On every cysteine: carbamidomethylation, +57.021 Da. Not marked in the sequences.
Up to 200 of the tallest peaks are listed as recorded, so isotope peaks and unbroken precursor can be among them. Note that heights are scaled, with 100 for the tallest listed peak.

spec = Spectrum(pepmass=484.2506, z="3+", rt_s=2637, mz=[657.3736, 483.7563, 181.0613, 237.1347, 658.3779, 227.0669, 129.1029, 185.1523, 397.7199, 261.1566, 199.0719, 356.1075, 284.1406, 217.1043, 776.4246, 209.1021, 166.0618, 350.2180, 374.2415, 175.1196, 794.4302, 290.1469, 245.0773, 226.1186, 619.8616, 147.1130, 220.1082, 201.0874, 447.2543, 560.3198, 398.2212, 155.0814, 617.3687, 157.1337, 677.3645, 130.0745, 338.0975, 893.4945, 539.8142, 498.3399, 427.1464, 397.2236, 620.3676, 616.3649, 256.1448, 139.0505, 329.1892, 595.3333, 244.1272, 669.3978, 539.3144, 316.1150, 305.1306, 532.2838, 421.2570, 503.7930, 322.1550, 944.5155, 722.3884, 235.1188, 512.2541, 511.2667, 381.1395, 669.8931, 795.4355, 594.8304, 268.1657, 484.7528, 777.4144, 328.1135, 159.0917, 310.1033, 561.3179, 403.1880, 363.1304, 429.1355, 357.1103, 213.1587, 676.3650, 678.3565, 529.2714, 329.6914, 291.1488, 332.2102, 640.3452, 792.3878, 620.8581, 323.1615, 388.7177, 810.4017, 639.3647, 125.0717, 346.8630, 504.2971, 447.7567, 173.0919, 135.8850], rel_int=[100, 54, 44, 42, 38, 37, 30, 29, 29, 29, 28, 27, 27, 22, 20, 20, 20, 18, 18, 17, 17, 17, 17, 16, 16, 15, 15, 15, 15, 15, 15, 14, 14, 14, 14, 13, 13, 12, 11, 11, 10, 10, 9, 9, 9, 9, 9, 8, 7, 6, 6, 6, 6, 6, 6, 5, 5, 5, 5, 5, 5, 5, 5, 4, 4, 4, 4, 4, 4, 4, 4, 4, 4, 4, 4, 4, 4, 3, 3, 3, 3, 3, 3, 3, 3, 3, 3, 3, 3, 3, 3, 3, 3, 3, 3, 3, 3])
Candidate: EDEAIVHPWINK
Posterior probability: 99%
Calculated monoisotopic mass: 1449.7252 Da | Error: +3.3 ppm | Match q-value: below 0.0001 | Source protein: Protein translocase subunit SecA (secA, Q57AV4) | Protein positions: 610-621 | Protein's organism: Brucella abortus | Measured neutral mass: 1449.730 Da
Peak labels:
y1-H2O	129.1029
y1	147.1130
immonium W	159.0917
b2-H2O	227.0669
y2-NH3	244.1272
b2	245.0773
y2	261.1566
internal DEA	316.1150
y5 2+	329.1892
y5 2+ isotope	329.6914
internal IVH	350.2180
b3-H2O	356.1075
b3-H2O isotope	357.1103
y3	374.2415
internal PWI	397.2236
y6 2+	397.7199
y6 2+ isotope	398.2212
internal AIVH	421.2570
b4-H2O	427.1464
y7 2+	447.2543
y7 2+ isotope	447.7567
y8 2+	503.7930
y8 2+ isotope	504.2971
internal PWIN	511.2667
y9 2+	539.3144
y4	560.3198
y4 isotope	561.3179
y10-H2O 2+	594.8304
y5-NH3	640.3452
y5	657.3736
y5 isotope	658.3779
y6	794.4302
y6 isotope	795.4355
y7	893.4945

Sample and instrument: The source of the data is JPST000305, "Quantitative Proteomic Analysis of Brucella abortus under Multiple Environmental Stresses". The sample material stems from Brucella abortus. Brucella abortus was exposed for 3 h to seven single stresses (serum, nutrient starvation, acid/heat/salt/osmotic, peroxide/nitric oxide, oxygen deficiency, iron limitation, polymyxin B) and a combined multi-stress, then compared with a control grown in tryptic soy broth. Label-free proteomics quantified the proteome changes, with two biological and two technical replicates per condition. Experimental condition: strain: 104-M; material: cells. Proteins were subjected to digestion with trypsin. Mass spectrometer: Q Exactive.